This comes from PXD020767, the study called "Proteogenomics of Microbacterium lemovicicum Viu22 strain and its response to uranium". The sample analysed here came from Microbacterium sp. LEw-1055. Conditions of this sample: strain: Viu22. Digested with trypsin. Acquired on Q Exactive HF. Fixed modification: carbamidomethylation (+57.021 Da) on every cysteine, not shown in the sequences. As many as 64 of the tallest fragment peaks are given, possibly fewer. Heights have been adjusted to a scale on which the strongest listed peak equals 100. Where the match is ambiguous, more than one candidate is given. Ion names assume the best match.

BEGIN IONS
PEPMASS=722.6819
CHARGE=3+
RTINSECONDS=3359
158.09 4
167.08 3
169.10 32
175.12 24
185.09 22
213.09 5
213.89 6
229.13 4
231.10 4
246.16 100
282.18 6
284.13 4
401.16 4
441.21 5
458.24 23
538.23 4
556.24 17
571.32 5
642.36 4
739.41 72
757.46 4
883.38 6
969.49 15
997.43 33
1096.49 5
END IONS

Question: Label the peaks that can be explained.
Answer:
  158.09 y1-NH3
  169.10 PA internal
  175.12 y1
  213.09 b2-H2O
  229.13 y2-NH3
  231.10 b2
  246.16 y2
  282.18 PAL internal
  284.13 PDA internal
  401.16 b4-H2O
  441.21 y4-NH3
  458.24 y4
  538.23 b5-H2O
  556.24 b5
  571.32 y5
  642.36 y6
  739.41 y7
  883.38 b8
  969.49 y9
  997.43 b9
  1096.49 b10

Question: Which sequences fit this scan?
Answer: {"(+42.01)-STSTHPTENVTTEPALPDAR": "firm, 99%"}

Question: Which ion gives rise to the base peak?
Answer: At m/z 246.16 the ion is y2, which denotes the last 2 residues (AR), charge 1+.

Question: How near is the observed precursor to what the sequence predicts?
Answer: m/z (calc) = 722.6818; error = +0.1 ppm.

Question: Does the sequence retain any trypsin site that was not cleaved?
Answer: There are none.

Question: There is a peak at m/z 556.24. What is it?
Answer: m/z 556.24 is assigned as b5, that is, the first 5 residues (STSTH), charge 1+.